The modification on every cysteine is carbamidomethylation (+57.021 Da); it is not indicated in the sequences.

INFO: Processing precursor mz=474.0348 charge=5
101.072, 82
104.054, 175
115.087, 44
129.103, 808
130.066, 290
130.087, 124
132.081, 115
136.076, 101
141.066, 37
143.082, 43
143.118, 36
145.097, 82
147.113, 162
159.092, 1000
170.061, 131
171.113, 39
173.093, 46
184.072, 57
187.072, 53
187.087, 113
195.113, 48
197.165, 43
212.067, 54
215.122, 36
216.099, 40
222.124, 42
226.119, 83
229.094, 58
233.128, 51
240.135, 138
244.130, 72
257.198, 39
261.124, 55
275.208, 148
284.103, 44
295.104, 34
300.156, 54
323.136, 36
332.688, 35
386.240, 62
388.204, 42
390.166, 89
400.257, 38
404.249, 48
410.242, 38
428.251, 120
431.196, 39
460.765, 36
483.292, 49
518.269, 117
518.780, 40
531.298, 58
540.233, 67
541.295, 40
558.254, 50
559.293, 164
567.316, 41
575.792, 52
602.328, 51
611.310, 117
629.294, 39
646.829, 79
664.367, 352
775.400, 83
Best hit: KLGEMWNNTAADDKQPYEKK
Reliability: secure
Formula: C103H160N28O34S; Calculated mass: 2365.1372 Da; Precursor error: +0.2 ppm; Matched intensity: 75%; Stretches of unproven order: K1-E4, W6-T9, K14-Q15
Explained peaks: {"imm. W": 159.092, "y1-18": 129.103, "y5": 664.367, "imm. M": 104.054, "b5": 559.293, "y1": 147.113, "y2": 275.208, "y1-17": 130.087, "b4": 428.251, "y10^2": 611.310, "imm. Y": 136.076, "internal-PYE": 390.166, "internal-QP": 226.119, "y6-17": 775.400, "imm. Q": 101.072, "internal-TA-28": 145.097, "y11^2": 646.829, "internal-DK": 244.130, "y3-18": 386.240, "a5": 531.298, "internal-NN": 229.094, "internal-PY": 261.124, "internal-LGE": 300.156, "internal-GE": 187.072, "y9^2": 575.792, "internal-PY-28": 233.128, "y3": 404.249, "internal-TA": 173.093, "internal-AA-28": 115.087, "internal-AA": 143.082, "y5^3": 222.124, "y6-17^2": 388.204, "y4": 567.316, "internal-NT": 216.099, "y2-18": 257.198, "internal-LGEM": 431.196, "internal-LG": 171.113, "b4-18": 410.242, "a4": 400.257, "internal-LG-28": 143.118, "y7^2": 460.765, "y5^2": 332.688}

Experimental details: Taxon: Homo sapiens. Sample details: material: peripheral blood mononuclear cells; treatment: inflammatory stimulation plus dexamethasone; extract: nuclear proteins; method: Q Exactive LC-MS/MS. Proteins were proteolysed with trypsin. The peptide ions were fragmented by HCD.